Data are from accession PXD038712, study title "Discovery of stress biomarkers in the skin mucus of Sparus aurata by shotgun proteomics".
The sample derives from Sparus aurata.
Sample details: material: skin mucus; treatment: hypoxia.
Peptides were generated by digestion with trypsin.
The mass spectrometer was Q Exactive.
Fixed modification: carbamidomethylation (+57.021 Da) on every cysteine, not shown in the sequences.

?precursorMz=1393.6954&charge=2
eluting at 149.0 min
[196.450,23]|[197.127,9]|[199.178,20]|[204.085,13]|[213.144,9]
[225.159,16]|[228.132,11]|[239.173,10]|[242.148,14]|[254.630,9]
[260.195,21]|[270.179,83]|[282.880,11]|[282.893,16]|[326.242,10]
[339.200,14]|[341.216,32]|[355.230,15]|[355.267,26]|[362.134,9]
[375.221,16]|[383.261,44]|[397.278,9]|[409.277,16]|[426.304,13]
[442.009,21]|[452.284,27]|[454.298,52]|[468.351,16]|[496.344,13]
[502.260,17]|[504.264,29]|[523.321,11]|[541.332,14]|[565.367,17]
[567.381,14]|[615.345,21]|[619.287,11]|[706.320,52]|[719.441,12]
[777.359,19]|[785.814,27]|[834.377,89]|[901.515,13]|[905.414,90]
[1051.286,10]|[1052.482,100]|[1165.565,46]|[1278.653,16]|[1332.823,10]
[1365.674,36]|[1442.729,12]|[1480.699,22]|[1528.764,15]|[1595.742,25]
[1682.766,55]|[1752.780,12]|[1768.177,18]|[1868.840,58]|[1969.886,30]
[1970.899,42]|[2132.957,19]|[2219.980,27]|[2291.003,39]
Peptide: IGVLLASYTWSDDSLLFAGASDEDLK
Chance of being right: 99%
Modified residues: none
Molecular formula: C126H192N28O43
Cleavages seen: 22 of 25
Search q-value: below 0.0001
Measured neutral mass: 2785.376 Da
Marked peaks: 260.195 y2, 270.179 b3, 326.242 VLL internal, 355.267 a4, 375.221 y3, 383.261 b4, 397.278 VLLA internal, 468.351 a5, 496.344 b5, 504.264 y4, 567.381 b6, 619.287 y5, 706.320 y6, 777.359 y7, 834.377 y8, 905.414 y9, 1052.482 y10, 1165.565 y11, 1278.653 y12, 1365.674 y13, 1480.699 y14, 1595.742 y15, 1682.766 y16, 1868.840 y17, 1969.886 y18, 1970.899 y18 M+1, 2132.957 y19, 2219.980 y20, 2291.003 y21